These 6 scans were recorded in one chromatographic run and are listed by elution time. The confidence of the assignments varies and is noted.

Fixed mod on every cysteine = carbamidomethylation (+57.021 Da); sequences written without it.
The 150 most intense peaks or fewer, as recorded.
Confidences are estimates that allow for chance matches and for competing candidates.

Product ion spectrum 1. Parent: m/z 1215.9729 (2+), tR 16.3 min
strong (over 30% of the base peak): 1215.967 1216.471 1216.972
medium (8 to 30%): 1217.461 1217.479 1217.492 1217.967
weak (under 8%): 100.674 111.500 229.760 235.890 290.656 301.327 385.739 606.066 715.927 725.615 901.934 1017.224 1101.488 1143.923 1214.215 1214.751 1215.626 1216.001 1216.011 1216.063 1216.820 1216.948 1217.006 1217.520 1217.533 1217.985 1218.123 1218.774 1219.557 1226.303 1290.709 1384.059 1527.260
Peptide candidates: none found

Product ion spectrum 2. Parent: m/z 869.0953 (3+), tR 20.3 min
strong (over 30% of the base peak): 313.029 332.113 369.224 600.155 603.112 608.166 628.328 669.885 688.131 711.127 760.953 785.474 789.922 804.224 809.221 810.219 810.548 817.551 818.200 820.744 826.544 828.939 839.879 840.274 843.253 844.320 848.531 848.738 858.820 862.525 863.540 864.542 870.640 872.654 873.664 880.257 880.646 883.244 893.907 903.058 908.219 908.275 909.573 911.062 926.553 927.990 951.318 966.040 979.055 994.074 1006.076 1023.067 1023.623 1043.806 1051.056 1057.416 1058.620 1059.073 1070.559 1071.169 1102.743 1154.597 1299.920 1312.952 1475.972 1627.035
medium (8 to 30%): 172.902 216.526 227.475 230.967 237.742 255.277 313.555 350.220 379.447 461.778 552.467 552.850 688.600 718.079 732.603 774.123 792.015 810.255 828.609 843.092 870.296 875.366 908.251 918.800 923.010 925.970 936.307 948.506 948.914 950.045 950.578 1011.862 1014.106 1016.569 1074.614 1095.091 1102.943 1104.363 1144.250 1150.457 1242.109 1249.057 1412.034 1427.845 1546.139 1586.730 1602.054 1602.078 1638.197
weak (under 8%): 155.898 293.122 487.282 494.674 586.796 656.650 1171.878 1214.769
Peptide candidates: no confident match

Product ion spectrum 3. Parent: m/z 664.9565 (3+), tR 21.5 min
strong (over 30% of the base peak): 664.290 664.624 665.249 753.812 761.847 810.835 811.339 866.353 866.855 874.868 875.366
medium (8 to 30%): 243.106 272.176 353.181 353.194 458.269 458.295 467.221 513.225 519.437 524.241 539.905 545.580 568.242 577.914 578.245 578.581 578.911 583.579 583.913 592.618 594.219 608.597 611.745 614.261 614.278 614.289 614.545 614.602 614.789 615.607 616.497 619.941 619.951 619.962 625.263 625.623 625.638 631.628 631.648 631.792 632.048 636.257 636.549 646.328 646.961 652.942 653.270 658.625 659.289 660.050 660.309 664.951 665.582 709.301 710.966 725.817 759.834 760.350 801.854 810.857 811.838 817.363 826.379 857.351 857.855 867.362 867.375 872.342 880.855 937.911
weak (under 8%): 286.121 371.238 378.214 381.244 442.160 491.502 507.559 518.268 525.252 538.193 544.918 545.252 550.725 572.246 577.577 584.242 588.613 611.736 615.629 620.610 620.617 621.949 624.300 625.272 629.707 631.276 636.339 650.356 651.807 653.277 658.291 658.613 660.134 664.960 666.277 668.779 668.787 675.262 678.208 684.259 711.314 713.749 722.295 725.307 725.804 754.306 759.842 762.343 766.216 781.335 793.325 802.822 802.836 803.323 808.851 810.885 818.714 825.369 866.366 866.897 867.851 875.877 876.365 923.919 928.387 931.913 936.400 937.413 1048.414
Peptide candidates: unassigned

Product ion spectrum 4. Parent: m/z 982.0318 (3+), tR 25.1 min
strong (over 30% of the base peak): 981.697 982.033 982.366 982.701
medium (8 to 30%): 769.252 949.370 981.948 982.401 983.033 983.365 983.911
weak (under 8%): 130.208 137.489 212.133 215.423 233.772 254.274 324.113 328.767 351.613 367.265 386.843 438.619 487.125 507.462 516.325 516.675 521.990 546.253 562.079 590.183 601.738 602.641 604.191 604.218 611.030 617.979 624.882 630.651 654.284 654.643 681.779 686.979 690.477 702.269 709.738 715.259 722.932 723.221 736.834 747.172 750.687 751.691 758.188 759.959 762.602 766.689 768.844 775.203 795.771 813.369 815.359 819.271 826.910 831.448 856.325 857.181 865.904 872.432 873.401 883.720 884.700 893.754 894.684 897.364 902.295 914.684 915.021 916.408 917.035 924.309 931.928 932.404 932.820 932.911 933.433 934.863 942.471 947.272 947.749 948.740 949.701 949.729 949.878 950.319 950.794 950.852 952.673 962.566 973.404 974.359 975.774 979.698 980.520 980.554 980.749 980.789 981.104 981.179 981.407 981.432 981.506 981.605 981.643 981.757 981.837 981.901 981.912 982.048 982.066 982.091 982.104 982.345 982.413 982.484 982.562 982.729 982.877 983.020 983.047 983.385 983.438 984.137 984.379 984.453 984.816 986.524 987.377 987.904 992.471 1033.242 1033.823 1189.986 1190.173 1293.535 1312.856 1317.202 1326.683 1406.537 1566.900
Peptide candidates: no confident match

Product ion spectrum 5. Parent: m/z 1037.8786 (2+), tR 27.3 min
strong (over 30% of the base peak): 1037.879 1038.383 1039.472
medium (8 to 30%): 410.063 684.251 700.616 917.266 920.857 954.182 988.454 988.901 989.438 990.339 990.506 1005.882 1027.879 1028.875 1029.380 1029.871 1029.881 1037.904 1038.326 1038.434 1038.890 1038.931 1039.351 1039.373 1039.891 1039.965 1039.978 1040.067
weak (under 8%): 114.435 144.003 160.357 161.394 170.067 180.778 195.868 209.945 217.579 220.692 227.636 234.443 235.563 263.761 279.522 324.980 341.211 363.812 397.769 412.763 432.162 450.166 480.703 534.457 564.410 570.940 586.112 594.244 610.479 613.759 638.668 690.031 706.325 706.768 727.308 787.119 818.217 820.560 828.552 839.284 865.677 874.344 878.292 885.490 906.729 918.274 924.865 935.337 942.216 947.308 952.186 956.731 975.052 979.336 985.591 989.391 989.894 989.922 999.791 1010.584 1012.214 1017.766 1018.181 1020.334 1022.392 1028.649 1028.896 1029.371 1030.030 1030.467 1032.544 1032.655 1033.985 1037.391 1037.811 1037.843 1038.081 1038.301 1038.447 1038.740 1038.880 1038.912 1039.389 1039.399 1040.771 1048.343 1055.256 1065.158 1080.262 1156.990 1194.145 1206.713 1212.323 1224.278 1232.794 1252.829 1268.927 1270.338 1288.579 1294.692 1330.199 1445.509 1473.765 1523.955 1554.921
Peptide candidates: unknown

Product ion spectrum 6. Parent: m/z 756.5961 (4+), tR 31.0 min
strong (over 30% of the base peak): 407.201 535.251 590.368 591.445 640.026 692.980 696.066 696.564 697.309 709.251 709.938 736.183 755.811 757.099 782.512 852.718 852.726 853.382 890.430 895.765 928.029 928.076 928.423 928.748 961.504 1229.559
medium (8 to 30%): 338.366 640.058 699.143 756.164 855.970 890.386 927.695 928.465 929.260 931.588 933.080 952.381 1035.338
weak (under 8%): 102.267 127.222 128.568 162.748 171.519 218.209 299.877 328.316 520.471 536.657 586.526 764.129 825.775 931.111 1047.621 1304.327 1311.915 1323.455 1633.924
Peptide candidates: unidentified

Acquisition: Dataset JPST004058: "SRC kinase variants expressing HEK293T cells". The origin of the sample is Homo sapiens. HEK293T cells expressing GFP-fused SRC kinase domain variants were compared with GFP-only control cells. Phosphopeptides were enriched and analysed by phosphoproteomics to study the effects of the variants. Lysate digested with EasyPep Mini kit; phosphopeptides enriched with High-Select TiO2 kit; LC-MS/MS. Conditions of this sample: strain: HEK293T; material: cell lysate; extract: TiO2 phosphopeptide enrichment. Digestion: trypsin.